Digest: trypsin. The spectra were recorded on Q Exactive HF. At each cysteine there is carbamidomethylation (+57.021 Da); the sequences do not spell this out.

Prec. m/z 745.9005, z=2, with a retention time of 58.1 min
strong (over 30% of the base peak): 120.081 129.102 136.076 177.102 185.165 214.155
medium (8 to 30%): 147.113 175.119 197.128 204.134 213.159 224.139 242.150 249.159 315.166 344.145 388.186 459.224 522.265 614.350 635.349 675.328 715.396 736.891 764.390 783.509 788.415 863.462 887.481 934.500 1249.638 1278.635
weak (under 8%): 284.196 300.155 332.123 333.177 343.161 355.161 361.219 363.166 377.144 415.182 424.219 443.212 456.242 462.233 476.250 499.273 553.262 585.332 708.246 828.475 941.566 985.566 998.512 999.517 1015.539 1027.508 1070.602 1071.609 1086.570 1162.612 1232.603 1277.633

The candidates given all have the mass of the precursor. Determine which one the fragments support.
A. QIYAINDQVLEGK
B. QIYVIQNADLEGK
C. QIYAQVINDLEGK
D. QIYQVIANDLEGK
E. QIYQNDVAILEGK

The answer is C. Series b and y, matched ions: 9 for A, 6 for B, 11 for C, 7 for D and 6 for E.

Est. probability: 99%
Peak identities: 136.076 -> immonium Y, 129.102 -> y(1)-H2O, 214.155 -> a(2), 185.165 -> int. VI-CO, 147.113 -> y(1), 788.415 -> y(7), 242.150 -> b(2), 1249.638 -> y(11), 204.134 -> y(2), 213.159 -> int. VI, 388.186 -> b(3)-NH3, 675.328 -> y(6), 224.139 -> b(2)-H2O, 736.891 -> parent-H2O²⁺, 315.166 -> y(3)-H2O, 887.481 -> y(8), 459.224 -> b(4)-NH3, 343.161 -> int. IND, 415.182 -> int. DLEG, 1086.570 -> y(10), 363.166 -> int. YAQ, 333.177 -> y(3), 300.155 -> int. LEG, 1015.539 -> y(9), 998.512 -> y(9)-NH3, 476.250 -> b(4), 462.233 -> int. YAQV, 456.242 -> int. INDL, 1232.603 -> y(11)-NH3, 499.273 -> y(9)-H2O²⁺